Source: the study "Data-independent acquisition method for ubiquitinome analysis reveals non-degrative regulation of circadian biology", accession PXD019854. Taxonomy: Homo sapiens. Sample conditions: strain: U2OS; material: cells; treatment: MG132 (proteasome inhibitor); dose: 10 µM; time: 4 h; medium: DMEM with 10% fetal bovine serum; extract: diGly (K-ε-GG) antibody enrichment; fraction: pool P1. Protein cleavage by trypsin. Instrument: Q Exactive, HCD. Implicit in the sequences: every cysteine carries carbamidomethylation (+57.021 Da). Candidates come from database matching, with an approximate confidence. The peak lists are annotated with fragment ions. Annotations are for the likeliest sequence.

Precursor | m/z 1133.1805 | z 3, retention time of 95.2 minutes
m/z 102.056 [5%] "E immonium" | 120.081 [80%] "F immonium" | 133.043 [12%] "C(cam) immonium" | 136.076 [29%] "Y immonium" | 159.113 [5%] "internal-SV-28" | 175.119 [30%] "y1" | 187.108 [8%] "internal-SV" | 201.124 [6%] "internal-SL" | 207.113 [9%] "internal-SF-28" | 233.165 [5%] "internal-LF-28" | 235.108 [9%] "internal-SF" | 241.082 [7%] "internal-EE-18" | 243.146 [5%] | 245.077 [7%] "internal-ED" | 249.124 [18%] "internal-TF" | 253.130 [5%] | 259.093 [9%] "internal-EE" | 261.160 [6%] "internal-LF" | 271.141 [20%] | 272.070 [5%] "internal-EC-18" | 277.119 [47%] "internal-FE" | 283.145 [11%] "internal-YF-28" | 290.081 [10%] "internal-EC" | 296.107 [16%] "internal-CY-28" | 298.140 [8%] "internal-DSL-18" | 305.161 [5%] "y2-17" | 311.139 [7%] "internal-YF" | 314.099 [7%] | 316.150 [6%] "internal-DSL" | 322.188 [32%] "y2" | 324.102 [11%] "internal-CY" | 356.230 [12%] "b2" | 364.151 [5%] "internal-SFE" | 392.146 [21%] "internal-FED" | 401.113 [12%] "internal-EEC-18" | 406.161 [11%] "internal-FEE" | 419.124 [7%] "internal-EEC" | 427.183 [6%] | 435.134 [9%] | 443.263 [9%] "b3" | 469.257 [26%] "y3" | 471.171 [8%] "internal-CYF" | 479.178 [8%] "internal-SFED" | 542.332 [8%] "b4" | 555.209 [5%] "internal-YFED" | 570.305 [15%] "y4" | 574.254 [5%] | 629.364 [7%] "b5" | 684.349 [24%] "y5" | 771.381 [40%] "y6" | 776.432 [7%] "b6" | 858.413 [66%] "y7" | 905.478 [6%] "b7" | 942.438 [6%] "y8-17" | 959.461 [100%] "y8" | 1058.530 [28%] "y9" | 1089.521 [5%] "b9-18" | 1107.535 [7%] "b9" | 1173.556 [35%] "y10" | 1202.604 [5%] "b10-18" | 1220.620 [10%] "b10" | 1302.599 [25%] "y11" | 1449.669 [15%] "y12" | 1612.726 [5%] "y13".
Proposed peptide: LK(+114.04)SVSFEDSLFEECYFEDVTSSNTFFR
Confidence: 99%
Chemical formula: C152H217N35O52S | Calculated mass: 3396.5133 Da | Error: +1.9 ppm | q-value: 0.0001 | Source protein: Synaptic vesicle glycoprotein 2A (SV2A, Q7L0J3) | Position in protein: 521-547 | Residues the ladder does not order: L1-K2, D8-S9, F11-C14